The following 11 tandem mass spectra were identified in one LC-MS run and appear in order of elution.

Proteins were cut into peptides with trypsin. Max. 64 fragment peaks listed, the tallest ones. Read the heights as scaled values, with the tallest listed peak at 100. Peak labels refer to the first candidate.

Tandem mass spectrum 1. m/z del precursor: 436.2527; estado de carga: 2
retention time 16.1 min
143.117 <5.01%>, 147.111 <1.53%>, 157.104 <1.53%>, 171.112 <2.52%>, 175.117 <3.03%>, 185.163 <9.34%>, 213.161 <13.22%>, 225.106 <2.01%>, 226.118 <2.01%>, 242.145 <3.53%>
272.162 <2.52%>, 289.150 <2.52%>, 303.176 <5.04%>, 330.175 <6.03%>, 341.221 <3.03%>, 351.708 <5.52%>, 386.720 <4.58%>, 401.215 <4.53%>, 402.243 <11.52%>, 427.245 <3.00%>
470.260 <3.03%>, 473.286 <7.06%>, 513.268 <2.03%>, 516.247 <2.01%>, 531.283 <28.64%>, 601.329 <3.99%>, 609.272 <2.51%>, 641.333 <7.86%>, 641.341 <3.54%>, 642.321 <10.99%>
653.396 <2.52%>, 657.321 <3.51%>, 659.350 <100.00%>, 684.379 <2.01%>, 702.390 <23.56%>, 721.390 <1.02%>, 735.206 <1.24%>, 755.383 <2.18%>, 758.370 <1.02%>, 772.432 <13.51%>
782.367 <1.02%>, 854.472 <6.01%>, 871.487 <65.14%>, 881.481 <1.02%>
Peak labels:
- y(1), 175.117
- y(2), 303.176
- y(3), 402.243
- y(4), 531.283
- y(5), 659.350
- y(5)++, 330.175
- y(6), 772.432
- y(6)++, 386.720
- b(2), 213.161
- b(3), 341.221
- b(4), 470.260
- y(5)-H2O, 641.333
- y(5)-NH3, 642.321
- a(2), 185.163
- parent-H2O++, 427.245
Possible sequences:
#1 VLQEVQR (confidence 98%)
Calculated mass: 870.4923 Da

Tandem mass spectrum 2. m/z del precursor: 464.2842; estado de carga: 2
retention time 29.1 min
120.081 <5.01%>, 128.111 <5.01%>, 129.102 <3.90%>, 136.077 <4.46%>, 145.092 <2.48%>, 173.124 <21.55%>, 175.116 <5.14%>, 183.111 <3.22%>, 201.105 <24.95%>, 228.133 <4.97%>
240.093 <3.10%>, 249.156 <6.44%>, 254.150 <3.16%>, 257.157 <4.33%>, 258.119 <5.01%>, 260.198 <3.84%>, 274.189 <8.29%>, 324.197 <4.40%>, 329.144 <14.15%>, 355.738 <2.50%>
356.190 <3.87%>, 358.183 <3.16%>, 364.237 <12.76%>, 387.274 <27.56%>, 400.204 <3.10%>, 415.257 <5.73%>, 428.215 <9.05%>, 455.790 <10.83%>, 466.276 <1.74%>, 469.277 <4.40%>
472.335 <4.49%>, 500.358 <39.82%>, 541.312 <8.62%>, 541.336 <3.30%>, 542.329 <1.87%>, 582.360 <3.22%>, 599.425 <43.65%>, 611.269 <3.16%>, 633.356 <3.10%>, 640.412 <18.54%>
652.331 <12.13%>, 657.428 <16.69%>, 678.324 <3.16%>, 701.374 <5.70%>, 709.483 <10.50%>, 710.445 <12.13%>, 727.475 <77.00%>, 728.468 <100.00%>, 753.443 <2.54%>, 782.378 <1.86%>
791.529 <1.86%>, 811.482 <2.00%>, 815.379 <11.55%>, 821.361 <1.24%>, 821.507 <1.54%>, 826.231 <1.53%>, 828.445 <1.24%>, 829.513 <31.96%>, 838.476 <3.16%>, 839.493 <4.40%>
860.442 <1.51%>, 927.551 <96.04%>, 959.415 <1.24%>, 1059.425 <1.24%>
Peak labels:
- y(1), 175.116
- y(2), 274.189
- y(3), 387.274
- y(4), 500.358
- y(5), 599.425
- y(6), 727.475
- b(3), 329.144
- b(4), 428.215
- b(7), 753.443
- y(2)-NH3, 257.157
- y(6)-NH3, 710.445
- y(6)-NH3++, 355.738
- y(7)-NH3, 839.493
Possible sequences:
#1 AEQVILVR (confidence 99%)
Calculated mass: 926.5549 Da

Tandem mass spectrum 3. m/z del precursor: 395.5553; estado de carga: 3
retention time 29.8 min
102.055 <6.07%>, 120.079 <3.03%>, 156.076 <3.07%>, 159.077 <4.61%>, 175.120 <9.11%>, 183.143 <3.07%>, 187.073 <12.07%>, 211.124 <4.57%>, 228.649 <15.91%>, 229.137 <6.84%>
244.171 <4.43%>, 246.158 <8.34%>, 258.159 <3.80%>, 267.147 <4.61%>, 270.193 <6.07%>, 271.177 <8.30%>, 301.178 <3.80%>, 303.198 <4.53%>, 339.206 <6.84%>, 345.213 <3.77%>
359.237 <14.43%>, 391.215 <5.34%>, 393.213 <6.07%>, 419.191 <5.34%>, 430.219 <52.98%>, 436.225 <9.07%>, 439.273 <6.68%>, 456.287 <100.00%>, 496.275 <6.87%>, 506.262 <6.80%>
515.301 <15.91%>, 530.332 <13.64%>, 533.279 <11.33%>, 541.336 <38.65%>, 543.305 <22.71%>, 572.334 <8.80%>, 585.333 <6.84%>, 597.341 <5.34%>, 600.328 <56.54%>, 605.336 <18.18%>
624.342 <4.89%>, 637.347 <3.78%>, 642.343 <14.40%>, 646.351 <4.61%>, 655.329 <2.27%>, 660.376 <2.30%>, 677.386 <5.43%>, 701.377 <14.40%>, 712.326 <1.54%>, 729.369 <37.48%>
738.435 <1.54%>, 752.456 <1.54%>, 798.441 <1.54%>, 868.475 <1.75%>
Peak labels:
- y(1), 175.120
- y(2), 246.158
- y(3), 359.237
- y(4), 456.287
- y(4)++, 228.649
- y(5), 585.333
- b(2), 270.193
- b(3), 430.219
- b(4), 543.305
- b(5), 600.328
- b(6), 729.369
- y(4)-NH3, 439.273
- y(6)-H2O, 624.342
- y(9)-NH3++, 506.262
- a(5), 572.334
- a(6), 701.377
- internal GE-CO, 159.077
- internal GE, 187.073
- imm(E), 102.055
Possible sequences:
#1 RLC(+57.02)LGEPLAR (confidence 99%)
Calculated mass: 1183.6496 Da

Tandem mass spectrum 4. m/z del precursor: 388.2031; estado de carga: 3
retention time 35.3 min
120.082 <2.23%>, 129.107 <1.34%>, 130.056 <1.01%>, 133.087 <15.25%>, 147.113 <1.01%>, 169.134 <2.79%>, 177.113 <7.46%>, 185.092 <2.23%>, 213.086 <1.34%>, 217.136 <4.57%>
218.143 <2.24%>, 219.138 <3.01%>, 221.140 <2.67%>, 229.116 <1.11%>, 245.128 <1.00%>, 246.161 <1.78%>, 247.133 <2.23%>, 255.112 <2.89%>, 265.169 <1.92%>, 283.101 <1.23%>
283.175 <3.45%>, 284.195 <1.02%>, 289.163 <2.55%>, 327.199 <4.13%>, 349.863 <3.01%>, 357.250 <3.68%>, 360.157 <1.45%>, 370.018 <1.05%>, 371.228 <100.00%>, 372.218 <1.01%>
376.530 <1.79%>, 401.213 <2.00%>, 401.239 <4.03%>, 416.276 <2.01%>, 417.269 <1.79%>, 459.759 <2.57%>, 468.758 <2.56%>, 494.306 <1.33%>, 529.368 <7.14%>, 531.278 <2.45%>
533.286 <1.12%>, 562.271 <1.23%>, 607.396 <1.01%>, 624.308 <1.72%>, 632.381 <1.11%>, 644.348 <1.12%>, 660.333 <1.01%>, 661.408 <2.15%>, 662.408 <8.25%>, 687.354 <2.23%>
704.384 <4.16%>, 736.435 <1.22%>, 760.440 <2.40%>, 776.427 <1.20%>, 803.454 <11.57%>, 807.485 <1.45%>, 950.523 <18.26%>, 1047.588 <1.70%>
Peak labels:
- y(3), 401.213
- y(5), 704.384
- y(6), 803.454
- y(7), 950.523
- y(8), 1047.588
- y(8)+++, 349.863
- b(2), 213.086
- b(3), 360.157
- y(5)-NH3, 687.354
- a(2), 185.092
- imm(F), 120.082
Possible sequences:
#1 DPFVFRPER (confidence 98%)
Calculated mass: 1161.5931 Da

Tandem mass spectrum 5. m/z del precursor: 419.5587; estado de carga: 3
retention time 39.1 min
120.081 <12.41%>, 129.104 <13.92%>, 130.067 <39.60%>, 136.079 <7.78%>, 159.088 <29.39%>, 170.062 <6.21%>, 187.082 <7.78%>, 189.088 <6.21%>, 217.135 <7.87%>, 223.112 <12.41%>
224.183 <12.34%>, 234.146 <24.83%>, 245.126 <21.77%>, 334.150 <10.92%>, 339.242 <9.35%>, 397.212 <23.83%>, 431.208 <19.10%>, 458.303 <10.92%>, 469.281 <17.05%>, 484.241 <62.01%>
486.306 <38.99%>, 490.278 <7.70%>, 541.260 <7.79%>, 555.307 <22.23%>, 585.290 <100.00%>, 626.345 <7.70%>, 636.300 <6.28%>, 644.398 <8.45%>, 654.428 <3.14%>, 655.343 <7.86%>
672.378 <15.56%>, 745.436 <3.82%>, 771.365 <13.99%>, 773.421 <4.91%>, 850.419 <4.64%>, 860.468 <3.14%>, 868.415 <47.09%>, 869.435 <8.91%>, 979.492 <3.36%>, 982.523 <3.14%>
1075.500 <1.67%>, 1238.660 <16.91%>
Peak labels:
- y(2), 234.146
- y(3), 397.212
- y(4), 484.241
- y(5), 585.290
- y(6), 771.365
- b(3), 339.242
- b(4), 486.306
- b(5), 672.378
- b(6), 773.421
- b(7), 860.468
- y(1)-H2O, 129.104
- b(4)-NH3, 469.281
- a(6), 745.436
- internal TS, 189.088
- internal PFW, 431.208
- imm(F), 120.081
Possible sequences:
#1 KLPFWTSYSK (confidence 99%)
Calculated mass: 1255.6601 Da

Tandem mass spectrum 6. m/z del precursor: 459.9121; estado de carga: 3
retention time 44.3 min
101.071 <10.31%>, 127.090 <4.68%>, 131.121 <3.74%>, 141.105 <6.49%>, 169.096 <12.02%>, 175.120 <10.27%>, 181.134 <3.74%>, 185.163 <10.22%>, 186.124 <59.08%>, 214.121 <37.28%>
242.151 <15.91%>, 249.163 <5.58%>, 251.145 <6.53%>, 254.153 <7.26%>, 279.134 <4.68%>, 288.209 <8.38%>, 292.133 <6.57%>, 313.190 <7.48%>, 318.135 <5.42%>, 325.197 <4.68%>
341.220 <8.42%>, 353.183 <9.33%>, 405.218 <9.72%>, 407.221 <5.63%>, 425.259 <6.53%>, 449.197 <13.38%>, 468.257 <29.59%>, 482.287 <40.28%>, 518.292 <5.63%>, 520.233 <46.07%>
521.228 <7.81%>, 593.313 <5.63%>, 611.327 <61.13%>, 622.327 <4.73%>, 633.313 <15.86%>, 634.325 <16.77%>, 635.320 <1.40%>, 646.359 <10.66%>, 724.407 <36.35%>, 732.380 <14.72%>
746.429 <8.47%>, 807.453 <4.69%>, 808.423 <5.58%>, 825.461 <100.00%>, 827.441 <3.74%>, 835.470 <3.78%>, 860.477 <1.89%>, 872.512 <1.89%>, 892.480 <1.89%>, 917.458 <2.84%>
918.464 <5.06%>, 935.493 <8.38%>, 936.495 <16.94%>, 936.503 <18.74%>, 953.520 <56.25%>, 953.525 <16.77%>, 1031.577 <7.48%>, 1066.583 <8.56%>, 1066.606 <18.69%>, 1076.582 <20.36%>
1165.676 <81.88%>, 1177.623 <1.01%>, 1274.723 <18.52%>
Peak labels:
- y(1), 175.120
- y(3), 449.197
- y(4), 520.233
- y(5), 633.313
- y(6), 732.380
- b(3), 405.218
- b(4), 518.292
- b(5), 646.359
- a(2), 249.163
- imm(Q), 101.071
Possible sequences:
#1 IYQLQVLANC(+57.02)R (confidence 90%)
Calculated mass: 1376.7235 Da

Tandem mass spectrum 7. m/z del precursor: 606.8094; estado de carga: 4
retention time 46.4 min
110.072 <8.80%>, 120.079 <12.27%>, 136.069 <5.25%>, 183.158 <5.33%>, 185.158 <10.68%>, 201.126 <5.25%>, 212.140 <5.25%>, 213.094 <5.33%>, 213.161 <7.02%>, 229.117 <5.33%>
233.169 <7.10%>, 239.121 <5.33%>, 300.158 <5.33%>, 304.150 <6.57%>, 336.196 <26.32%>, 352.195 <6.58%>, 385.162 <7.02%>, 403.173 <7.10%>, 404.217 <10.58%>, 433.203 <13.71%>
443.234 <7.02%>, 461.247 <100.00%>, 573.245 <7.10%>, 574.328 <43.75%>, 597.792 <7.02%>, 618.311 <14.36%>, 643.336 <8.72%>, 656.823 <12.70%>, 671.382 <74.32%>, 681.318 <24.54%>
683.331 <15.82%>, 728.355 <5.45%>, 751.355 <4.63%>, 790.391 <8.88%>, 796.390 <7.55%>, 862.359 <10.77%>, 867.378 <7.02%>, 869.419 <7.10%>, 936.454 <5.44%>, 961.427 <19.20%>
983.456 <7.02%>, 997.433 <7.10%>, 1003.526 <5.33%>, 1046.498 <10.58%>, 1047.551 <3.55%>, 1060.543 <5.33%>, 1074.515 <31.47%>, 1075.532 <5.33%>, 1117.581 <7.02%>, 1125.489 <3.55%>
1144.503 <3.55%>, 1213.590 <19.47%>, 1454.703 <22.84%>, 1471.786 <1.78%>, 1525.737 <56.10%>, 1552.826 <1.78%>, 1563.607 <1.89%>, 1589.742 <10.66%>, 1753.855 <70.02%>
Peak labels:
- y(5), 461.247
- y(6), 574.328
- y(7), 671.382
- y(7)++, 336.196
- b(8), 862.359
- b(9), 961.427
- b(10), 1074.515
- b(12)++, 656.823
- b(14), 1454.703
- b(15), 1525.737
- b(17), 1753.855
- y(5)-H2O, 443.234
- b(13)-H2O++, 683.331
- internal VI, 213.161
- internal ID, 229.117
- imm(H), 110.072
Possible sequences:
#1 RAC(+57.02)QGMSAVIHTAAAIDPLGAASR (confidence 90%)
Calculated mass: 2423.2162 Da

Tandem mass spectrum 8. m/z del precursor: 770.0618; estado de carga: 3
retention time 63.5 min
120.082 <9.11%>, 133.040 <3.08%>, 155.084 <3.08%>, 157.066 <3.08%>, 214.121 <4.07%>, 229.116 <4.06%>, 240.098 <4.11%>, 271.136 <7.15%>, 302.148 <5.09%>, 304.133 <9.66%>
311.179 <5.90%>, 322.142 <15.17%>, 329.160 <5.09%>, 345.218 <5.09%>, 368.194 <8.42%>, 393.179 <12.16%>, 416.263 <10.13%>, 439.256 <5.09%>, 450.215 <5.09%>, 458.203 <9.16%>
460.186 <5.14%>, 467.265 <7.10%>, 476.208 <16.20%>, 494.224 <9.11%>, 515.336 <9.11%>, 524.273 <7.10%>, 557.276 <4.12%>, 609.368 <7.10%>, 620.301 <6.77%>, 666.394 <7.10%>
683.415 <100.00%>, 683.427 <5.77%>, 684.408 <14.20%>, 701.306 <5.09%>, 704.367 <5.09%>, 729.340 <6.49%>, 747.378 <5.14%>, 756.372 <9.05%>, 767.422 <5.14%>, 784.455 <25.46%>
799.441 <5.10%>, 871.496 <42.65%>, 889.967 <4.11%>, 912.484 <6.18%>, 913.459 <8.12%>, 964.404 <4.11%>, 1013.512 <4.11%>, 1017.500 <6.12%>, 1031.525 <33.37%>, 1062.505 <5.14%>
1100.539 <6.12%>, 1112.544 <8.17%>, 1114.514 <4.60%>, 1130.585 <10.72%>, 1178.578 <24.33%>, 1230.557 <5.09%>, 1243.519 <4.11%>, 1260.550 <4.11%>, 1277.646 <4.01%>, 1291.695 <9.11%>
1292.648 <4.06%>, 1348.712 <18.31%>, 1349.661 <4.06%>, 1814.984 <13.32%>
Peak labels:
- y(3), 345.218
- y(4), 416.263
- y(5), 515.336
- y(7), 683.415
- y(8), 784.455
- y(9), 871.496
- y(10), 1031.525
- y(11), 1178.578
- y(12), 1291.695
- y(13), 1348.712
- y(18), 1814.984
- b(3), 322.142
- b(4), 393.179
- b(5), 494.224
- b(8), 747.378
- b(11), 1017.500
- b(12), 1130.585
- b(13), 1277.646
- y(7)-NH3, 666.394
- y(10)-H2O, 1013.512
- b(3)-H2O, 304.133
- b(5)-H2O, 476.208
- internal VN, 214.121
- internal PGVN, 368.194
- internal PGVNV, 467.265
- imm(F), 120.082
Possible sequences:
#1 SSFATPGVNVGLFC(+57.02)STPAVALGR (confidence 99%)
Calculated mass: 2307.1682 Da

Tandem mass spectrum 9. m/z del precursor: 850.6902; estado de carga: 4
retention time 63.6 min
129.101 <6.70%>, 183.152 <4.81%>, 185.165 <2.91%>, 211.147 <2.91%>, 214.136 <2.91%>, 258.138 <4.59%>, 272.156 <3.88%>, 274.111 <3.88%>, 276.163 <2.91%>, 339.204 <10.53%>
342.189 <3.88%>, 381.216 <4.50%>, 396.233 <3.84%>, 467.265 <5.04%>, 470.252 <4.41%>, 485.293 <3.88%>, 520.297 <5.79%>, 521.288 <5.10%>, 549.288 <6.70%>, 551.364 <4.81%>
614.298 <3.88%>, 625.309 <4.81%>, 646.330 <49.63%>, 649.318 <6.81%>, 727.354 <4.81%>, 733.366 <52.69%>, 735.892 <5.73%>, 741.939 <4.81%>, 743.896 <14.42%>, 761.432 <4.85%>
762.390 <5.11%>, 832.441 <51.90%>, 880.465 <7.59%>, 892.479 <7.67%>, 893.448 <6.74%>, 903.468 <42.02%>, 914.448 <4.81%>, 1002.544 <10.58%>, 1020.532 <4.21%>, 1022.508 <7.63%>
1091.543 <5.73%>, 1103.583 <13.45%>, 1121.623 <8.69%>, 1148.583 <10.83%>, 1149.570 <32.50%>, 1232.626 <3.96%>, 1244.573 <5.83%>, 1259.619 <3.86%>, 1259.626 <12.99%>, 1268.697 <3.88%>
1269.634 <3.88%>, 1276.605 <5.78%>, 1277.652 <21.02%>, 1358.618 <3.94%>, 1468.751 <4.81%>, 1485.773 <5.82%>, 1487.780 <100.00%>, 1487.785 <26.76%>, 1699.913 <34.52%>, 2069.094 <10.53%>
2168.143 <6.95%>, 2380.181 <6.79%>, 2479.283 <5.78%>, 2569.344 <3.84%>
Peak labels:
- y(4), 549.288
- y(5), 646.330
- y(6), 733.366
- y(7), 832.441
- y(8), 903.468
- y(9), 1002.544
- y(10), 1103.583
- y(11), 1232.626
- b(11), 1121.623
- b(12), 1268.697
- b(14), 1485.773
- b(21), 2168.143
- b(14)-NH3, 1468.751
- b(23)-H2O, 2380.181
- b(24)-H2O, 2479.283
Possible sequences:
#1 LKPPFPADVGVFGC(+57.02)PTTVANVETVAVSPTIC(+57.02)R (confidence 90%)
Calculated mass: 3398.7367 Da

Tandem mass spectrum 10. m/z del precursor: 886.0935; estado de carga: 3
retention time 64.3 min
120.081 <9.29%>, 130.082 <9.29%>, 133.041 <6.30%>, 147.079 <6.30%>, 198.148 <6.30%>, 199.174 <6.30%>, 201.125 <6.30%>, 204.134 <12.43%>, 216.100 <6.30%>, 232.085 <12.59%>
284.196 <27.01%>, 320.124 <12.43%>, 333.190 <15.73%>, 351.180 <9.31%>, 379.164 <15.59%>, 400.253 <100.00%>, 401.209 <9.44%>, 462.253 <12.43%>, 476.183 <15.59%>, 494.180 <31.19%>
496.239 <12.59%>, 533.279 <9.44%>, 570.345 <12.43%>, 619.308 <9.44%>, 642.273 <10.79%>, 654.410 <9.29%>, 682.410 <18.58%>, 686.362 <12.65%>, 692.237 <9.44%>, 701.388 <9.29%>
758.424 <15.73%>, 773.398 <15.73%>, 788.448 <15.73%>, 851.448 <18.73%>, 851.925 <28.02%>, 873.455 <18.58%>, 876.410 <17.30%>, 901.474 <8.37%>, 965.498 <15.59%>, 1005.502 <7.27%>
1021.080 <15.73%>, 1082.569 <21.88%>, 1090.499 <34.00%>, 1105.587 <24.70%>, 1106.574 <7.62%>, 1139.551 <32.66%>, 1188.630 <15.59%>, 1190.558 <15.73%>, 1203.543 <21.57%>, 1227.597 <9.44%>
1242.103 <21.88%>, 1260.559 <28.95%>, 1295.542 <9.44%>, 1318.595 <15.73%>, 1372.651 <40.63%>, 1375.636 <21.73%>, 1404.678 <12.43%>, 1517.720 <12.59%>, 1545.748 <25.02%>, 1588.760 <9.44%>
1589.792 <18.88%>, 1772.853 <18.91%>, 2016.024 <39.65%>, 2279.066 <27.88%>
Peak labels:
- y(2), 333.190
- y(13), 1404.678
- y(14), 1517.720
- y(15), 1588.760
- y(16)++, 851.448
- y(19), 2016.024
- b(4), 379.164
- b(5), 494.180
- b(11), 1139.551
- b(5)-H2O, 476.183
- a(2), 147.079
- imm(F), 120.081
Possible sequences:
#1 SSGFDFSQVLALSGAGQQHGSVYWK (confidence 90%)
Calculated mass: 2655.2718 Da

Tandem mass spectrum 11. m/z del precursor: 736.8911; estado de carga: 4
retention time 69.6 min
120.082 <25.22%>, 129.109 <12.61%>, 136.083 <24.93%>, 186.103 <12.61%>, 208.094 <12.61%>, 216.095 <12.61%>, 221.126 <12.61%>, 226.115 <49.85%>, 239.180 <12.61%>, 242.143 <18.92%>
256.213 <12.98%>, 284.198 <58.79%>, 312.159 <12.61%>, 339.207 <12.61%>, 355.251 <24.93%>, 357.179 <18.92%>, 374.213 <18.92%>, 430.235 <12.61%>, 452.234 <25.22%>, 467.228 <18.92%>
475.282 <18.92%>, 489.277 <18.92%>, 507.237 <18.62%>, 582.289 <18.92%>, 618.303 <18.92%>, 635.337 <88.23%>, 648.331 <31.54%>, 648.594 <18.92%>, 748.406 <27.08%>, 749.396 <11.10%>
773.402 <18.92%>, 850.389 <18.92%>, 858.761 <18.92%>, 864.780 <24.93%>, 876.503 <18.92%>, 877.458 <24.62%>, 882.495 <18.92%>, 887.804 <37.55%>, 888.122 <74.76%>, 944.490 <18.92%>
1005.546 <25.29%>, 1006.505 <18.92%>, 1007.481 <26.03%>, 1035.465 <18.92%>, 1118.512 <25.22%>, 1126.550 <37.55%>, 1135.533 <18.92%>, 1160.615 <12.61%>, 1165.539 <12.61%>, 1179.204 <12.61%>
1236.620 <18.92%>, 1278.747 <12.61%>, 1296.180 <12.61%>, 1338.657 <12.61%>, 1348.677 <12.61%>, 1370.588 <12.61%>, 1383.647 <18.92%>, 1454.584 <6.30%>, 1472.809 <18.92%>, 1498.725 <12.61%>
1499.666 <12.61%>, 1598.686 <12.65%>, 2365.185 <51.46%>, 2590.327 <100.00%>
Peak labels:
- y(5), 635.337
- y(6), 748.406
- y(7), 877.458
- y(8), 1006.505
- y(9), 1135.533
- y(11), 1383.647
- y(19)++, 1126.550
- y(20), 2365.185
- y(22), 2590.327
- y(23)+++, 887.804
- y(25)+++, 944.490
- b(3), 284.198
- y(5)-NH3, 618.303
- y(9)-NH3, 1118.512
- internal IQD, 357.179
- internal PQIQD, 582.289
- imm(F), 120.082
Possible sequences:
#1 LGIAPQIQDLLGKVDFTEEEISNMRK (confidence 90%)
Calculated mass: 2943.5376 Da